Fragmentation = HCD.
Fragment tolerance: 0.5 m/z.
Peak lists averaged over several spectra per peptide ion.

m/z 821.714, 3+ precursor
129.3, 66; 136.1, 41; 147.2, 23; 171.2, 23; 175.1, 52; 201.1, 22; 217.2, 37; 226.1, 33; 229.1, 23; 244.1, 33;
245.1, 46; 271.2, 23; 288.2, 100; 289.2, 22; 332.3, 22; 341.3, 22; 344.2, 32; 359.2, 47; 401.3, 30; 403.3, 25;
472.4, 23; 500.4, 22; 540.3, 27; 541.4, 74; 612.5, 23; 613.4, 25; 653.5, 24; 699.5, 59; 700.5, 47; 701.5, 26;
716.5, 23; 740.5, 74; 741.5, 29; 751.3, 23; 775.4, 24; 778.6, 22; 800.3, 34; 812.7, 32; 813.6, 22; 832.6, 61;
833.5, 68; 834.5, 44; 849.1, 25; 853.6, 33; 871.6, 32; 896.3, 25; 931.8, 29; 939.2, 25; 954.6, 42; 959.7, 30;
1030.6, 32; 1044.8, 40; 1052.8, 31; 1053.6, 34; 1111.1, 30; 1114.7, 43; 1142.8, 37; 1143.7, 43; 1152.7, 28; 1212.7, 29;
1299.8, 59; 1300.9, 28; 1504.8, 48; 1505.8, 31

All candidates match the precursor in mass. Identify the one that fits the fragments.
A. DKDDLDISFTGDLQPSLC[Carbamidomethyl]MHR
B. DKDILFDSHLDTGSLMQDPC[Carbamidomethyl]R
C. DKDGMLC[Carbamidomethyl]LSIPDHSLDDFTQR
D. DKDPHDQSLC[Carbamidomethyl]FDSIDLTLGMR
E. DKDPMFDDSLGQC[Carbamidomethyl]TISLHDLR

The answer is E, DKDPMFDDSLGQC[Carbamidomethyl]TISLHDLR.

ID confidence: 0.99
Assignments:
288.2 → y2
740.5 → y6
1299.8 → y11
175.1 → y1
359.2 → b3
1114.7 → y9
954.6 → y8
244.1 → b2
853.6 → y7
1052.8 → y18^2
741.5 → y6 iso1
1300.9 → y11 iso1
540.3 → y4
939.2 → y16^2
403.3 → y3
653.5 → y5
716.5 → b6-H2O
341.3 → b3-H2O